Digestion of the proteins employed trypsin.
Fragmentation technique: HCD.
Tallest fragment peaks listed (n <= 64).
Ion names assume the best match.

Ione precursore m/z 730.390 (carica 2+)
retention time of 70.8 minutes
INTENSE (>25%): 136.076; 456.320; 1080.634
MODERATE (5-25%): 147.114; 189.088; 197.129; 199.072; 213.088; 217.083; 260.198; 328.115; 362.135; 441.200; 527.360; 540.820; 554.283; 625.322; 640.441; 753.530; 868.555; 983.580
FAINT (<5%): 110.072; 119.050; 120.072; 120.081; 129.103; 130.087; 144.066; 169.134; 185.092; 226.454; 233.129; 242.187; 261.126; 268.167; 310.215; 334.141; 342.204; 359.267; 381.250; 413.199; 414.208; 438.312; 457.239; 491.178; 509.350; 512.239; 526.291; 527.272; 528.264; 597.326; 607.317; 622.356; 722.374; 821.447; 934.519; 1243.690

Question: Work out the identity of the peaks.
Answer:
m/z 147.11: y1 +K
m/z 260.20: y2 +L
m/z 359.27: y3 +V
m/z 456.32: y4 +P
m/z 527.36: y5 +A
m/z 640.44: y6 +L
m/z 753.53: y7 +L
m/z 868.56: y8 +D
m/z 983.58: y9 +D
m/z 1080.63: y10 +P
m/z 540.82: y10 2+
m/z 1243.69: y11 +Y
m/z 622.36: y11 2+
m/z 217.08: b2 +DT
m/z 129.10: y1-H2O
m/z 130.09: y1-NH3
m/z 242.19: y2-H2O
m/z 438.31: y4-H2O
m/z 199.07: b2-H2O
m/z 362.14: b3-H2O
m/z 189.09: a2
m/z 169.13: int. PV-CO
m/z 185.09: int. PD-CO
m/z 197.13: int. PV
m/z 213.09: int. PD
m/z 233.13: int. YP-CO
m/z 261.13: int. YP
m/z 268.17: int. APV
m/z 310.22: int. PVL
m/z 328.12: int. PDD
m/z 342.20: int. DLL
m/z 381.25: int. LAPV
m/z 441.20: int. PDDL
m/z 491.18: int. YPDD
m/z 554.28: int. PDDLL
m/z 625.32: int. PDDLLA
m/z 136.08: immonium Y

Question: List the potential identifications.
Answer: DTYPDDLLAPVLK
Est. probability: 99%